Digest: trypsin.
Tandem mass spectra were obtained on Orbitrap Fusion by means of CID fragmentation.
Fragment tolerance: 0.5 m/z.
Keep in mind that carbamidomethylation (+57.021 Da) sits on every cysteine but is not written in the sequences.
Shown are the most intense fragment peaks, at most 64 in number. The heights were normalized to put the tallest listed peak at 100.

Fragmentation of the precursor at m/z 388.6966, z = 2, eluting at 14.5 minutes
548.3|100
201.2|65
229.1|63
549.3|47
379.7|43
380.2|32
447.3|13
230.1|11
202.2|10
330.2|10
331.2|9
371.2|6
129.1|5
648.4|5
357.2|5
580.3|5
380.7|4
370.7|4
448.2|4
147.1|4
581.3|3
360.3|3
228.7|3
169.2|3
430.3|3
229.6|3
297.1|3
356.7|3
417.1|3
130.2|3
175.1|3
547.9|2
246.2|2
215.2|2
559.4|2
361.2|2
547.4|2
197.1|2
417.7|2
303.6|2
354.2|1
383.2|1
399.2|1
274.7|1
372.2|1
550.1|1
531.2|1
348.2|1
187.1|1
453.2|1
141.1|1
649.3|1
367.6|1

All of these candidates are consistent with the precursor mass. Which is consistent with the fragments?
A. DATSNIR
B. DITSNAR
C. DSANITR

The answer is B. Count the b and y ions that match: 3 for A, 11 for B and 2 for C.

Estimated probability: 99%
Peak labels:
  175.1 y1
  201.2 a2
  229.1 b2
  246.2 y2
  330.2 b3
  360.3 y3
  379.7 precursor-18^2+
  417.1 b4
  430.3 y4-17
  447.3 y4
  448.2 y4 isotope
  548.3 y5
  549.3 y5 isotope